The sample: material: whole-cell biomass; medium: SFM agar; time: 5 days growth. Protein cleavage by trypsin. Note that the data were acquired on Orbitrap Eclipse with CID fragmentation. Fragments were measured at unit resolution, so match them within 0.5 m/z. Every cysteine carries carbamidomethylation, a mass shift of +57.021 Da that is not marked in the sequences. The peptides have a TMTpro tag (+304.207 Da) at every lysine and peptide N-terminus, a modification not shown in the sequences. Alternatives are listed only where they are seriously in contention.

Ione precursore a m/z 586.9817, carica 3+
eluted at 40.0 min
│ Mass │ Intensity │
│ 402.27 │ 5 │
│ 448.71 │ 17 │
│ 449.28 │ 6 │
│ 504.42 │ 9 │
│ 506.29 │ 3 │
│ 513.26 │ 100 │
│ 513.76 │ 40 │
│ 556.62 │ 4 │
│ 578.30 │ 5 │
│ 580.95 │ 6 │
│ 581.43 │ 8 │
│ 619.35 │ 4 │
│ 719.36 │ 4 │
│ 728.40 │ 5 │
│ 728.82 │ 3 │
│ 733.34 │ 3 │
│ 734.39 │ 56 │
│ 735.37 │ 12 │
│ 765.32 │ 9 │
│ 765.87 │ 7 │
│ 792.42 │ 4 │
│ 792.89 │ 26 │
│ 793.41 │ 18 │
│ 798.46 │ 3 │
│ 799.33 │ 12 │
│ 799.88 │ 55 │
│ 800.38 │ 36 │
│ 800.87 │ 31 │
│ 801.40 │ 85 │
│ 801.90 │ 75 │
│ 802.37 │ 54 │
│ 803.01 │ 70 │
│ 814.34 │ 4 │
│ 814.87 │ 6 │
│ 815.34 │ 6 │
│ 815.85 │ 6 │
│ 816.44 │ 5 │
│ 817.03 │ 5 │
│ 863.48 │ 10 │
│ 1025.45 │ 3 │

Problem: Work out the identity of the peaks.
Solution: [(448.71, "y4++"), (1025.45, "y5 +E"), (513.26, "y5++"), (506.29, "b2 +NS"), (619.35, "b3 +I"), (734.39, "b4 +D"), (863.48, "b5 +E"), (728.40, "b7++ +CK"), (792.89, "b8++ +E"), (504.42, "y5-H2O++"), (735.37, "b4 isotope")]

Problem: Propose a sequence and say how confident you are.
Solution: NSIDECKER
Confidence in the match: near certain
Close rivals: n/a

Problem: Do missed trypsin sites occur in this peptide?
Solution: Uncut after K7; total 1.

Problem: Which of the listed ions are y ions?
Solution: y4 and y5.